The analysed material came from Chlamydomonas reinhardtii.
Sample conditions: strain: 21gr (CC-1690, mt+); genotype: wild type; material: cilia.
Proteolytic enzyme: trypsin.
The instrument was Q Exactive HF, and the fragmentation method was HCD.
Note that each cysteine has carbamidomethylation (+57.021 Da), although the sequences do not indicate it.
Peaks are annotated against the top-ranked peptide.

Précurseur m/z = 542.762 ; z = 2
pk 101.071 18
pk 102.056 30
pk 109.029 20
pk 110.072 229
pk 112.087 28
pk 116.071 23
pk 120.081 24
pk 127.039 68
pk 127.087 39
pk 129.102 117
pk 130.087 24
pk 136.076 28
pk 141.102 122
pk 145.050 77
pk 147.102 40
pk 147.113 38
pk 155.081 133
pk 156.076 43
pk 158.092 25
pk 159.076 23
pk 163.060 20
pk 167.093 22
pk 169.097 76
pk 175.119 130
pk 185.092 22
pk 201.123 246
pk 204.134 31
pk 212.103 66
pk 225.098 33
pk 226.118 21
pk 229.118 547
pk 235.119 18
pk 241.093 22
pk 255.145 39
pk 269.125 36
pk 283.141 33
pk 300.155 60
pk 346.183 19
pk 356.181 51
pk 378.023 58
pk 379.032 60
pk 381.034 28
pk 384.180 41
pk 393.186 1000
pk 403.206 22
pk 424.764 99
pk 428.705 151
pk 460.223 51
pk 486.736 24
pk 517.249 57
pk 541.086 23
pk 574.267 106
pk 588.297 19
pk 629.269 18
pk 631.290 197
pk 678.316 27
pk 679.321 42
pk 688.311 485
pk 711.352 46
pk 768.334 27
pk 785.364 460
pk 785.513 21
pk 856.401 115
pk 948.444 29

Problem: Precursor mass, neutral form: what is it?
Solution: 1083.509 Da, which is the difference m/z − 1.00728 multiplied by 2.

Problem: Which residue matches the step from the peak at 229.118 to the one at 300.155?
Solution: The gap comes to 71.037. The residue that fits is alanine (A), residue mass 71.037.

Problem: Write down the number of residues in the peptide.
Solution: Number of residues: 14.

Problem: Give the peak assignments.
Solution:
m/z 175.119: y1+
m/z 346.183: y4+
m/z 403.206: y5+
m/z 460.223: y6+
m/z 517.249: y7+
m/z 574.267: y8+
m/z 631.290: y9+
m/z 688.311: y10+
m/z 785.364: y11+
m/z 393.186: y11++
m/z 856.401: y12+
m/z 428.705: y12++
m/z 229.118: b2+
m/z 300.155: b3+
m/z 158.092: y1-NH3+
m/z 768.334: y11-NH3+
m/z 201.123: a2+
m/z 127.087: int. PG-CO
m/z 141.102: int. AP-CO
m/z 155.081: int. PG
m/z 169.097: int. AP
m/z 212.103: int. PGG
m/z 226.118: int. APG
m/z 269.125: int. PGGG
m/z 283.141: int. APGG
m/z 102.056: E immonium
m/z 112.087: R-NH3 immonium

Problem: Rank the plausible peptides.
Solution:
1. VEAPGGGGGGGGGR | 99%

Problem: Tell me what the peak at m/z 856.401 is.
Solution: The peak at m/z 856.401 belongs to y12+, i.e. the last 12 residues (APGGGGGGGGGR), charge 1+.